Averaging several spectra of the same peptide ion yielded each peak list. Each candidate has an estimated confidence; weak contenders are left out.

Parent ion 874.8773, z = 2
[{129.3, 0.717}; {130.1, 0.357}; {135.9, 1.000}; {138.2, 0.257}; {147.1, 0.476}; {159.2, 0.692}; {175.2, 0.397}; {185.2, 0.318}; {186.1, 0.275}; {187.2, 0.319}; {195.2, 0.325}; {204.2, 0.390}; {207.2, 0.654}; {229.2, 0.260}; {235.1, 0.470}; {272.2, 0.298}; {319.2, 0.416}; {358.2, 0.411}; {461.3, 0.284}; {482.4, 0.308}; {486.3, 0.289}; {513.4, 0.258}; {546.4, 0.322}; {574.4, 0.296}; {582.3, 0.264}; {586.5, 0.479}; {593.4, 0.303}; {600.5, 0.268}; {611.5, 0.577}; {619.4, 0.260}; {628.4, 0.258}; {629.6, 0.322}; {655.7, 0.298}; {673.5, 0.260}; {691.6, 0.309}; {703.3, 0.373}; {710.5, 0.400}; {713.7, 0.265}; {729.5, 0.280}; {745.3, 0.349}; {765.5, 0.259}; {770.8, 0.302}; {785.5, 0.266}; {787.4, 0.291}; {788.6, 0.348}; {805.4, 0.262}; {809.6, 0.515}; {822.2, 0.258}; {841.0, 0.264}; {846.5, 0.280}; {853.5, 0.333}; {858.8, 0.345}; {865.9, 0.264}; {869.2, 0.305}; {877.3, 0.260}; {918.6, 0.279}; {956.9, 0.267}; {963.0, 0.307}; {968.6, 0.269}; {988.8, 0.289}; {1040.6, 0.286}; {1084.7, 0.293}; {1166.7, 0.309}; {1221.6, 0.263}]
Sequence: AYEDWM(+15.99)QVVEYDGK (very high, 98%)
Monoisotopic mass: 1747.7400 Da; Bond coverage: 9 of 13; Residues the ladder does not order: A1-Y2, E3-W5, M6-Q7
Identified fragments: immonium Y at 135.9, y1 at 147.1, immonium W at 159.2, y2 at 204.2, a2 at 207.2, b2 at 235.1, y3 at 319.2, b4-H2O at 461.3, y4 at 482.4, y5 at 611.5, y6 at 710.5, y7 at 809.6, p-H2O(2+) at 865.9, y9 at 1084.7

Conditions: The sample material stems from Zea mays. Fragmentation was carried out by HCD. Fragments were measured at unit resolution, so match them within 0.5 m/z.